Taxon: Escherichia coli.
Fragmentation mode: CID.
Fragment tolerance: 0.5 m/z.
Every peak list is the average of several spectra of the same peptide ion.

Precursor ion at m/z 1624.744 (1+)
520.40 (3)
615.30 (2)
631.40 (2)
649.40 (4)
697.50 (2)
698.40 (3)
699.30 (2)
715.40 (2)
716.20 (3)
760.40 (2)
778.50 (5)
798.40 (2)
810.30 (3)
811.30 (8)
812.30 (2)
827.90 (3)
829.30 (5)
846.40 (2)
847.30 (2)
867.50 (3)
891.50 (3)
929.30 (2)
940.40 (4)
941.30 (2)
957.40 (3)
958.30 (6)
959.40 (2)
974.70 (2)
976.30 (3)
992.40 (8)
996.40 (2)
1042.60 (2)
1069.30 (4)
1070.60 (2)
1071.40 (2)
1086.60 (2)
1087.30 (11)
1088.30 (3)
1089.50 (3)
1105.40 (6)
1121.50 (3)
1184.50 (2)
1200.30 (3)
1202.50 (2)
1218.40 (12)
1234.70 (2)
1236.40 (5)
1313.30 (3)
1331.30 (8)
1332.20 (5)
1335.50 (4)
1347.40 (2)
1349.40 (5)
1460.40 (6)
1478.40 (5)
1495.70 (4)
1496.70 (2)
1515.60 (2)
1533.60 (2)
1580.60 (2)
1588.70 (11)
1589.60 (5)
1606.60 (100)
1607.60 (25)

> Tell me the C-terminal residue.
K (lysine).

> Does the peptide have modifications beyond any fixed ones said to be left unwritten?
Yes, it bears carbamidomethylation on C2.

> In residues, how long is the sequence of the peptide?
Residue count: 13.

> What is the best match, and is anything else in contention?
EC[+57.0215]TLETLEEMLEK
Confidence: 99%

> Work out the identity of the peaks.
992.40 y8+; 716.20 b6-H2O+; 829.30 b7-H2O+; 1087.30 b9-H2O+; 1218.40 b10-H2O+; 1331.30 b11-H2O+; 1606.60 p-H2O+; 1088.30 b9-H2O+ isotope; 1332.20 b11-H2O+ isotope

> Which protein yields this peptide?
DNA-binding protein H-NS (hns, P0ACF8), residues 20 to 32.

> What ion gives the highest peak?
At m/z 1606.60: p-H2O+, corresponding to the whole peptide after loss of water.